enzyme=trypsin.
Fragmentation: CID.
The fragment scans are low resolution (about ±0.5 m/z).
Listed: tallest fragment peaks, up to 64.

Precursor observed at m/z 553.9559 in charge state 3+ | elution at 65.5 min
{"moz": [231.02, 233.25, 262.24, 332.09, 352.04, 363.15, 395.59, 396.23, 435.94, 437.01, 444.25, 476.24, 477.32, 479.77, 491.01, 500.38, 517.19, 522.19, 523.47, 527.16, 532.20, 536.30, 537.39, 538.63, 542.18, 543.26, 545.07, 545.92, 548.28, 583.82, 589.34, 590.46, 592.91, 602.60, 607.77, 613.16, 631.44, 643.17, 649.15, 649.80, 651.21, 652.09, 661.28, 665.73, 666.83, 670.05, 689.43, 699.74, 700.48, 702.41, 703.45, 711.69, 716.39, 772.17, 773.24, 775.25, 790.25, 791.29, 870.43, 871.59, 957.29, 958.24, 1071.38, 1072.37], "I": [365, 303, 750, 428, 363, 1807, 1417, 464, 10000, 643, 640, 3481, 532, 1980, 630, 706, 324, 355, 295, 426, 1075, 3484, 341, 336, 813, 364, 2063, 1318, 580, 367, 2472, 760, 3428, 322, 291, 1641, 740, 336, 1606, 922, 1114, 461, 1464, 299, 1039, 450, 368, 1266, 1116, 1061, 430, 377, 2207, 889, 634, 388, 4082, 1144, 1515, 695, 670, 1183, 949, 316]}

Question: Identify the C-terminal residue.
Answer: Lysine, K.

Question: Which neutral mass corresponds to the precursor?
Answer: Subtract 1.00728 from the m/z and multiply the result by 3: 1658.846 Da.

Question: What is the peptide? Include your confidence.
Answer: MEASLEEPAILITDK, confident, 99%

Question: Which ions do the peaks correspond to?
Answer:
  435.94 y8++
  790.25 b7
  536.30 b10++
  476.24 y4
  592.91 b11++
  589.34 y5
  479.77 b9++
  363.15 y3
  649.15 b12++
  870.43 y8
  661.28 b6
  395.59 b7++
  699.74 b13++
  958.24 b9
  791.29 b7 13C
  700.48 y13++
  532.20 b5
  702.41 y6
  1071.38 b10
  590.46 y5 13C
  262.24 y2
  500.38 y9++
  871.59 y8 13C
  444.25 b8++
  477.32 y4 13C
  703.45 y6 13C
  332.09 b3
  583.82 b11-H2O++
  643.17 b6-H2O
  1072.37 b10 13C